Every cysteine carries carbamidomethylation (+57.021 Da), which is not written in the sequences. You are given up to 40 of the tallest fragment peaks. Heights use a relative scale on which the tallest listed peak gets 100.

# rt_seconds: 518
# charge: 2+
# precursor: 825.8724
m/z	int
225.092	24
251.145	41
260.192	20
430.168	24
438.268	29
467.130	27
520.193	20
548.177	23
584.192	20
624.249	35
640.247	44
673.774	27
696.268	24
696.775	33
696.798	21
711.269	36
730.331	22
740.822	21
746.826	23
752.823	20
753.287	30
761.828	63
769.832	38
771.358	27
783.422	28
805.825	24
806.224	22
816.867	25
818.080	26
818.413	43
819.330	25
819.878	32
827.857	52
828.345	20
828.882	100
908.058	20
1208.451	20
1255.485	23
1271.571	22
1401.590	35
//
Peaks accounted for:
ion	m/z
y7	783.42
p-H2O^2	816.87
y11	1271.57
y2	260.19
b13^2	752.82
Best hit: IHEDEEDHSDAILK, very likely
PTMs: none
Intensity explained: 9%
Backbone bonds with an ion: 4 of 13
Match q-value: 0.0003
Order not fixed by the main ion series: I1-E3, D4-D7, H8-I12

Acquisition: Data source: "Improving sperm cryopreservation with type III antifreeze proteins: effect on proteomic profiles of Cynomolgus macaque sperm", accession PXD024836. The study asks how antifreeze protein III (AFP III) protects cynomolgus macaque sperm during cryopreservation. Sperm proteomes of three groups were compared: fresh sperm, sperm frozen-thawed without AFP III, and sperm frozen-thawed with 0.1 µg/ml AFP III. Recorded for this sample: organism: Macaca fascicularis; material: sperm. The proteins were cleaved with trypsin. Note that the instrument was timsTOF Pro.